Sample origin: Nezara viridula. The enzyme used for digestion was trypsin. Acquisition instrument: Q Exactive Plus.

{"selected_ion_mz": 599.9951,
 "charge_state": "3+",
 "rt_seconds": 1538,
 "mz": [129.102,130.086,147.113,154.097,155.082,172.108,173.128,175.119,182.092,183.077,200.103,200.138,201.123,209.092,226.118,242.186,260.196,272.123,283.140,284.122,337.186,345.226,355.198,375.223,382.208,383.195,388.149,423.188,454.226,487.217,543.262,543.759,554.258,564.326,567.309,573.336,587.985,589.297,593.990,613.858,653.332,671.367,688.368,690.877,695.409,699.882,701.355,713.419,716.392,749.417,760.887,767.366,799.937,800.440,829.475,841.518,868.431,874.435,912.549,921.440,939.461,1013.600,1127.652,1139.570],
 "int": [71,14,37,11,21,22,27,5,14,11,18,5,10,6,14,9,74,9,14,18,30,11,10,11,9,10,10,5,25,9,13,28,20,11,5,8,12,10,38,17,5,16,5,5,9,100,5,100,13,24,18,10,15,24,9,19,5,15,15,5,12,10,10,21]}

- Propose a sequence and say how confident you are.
  QATVGDVNTAKPGALDLK
Confidence: near certain, 99%
Other contenders: none in contention

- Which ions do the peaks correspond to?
  - 147.113: y1
- 260.196: y2
- 375.223: y3
- 713.419: y7
- 841.518: y8
- 912.549: y9
- 1013.600: y10
- 564.326: y11++
- 613.858: y12++
- 671.367: y13++
- 699.882: y14++
- 749.417: y15++
- 799.937: y16++
- 200.103: b2
- 129.102: y1-H2O
- 130.086: y1-NH3
- 242.186: y2-H2O
- 695.409: y7-H2O
- 690.877: y14-H2O++
- 182.092: b2-H2O
- 183.077: b2-NH3
- 283.140: b3-H2O
- 284.122: b3-NH3
- 382.208: b4-H2O
- 383.195: b4-NH3
- 554.258: b6-H2O
- 767.366: b8-H2O
- 939.461: b10-H2O
- 760.887: b16-H2O++
- 172.108: a2
- 593.990: p-H2O+++
- 155.082: internal PG
- 173.128: internal TV-CO
- 200.138: internal AK
- 201.123: internal TV
- 226.118: internal PGA
- 272.123: internal VGD
- 454.226: internal PGALD
- 567.309: internal PGALDL
- 800.440: y16++ iso1

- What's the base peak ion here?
  At m/z 713.419: y7, corresponding to the last 7 residues (PGALDLK), charge 1+.

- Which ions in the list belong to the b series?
  b2.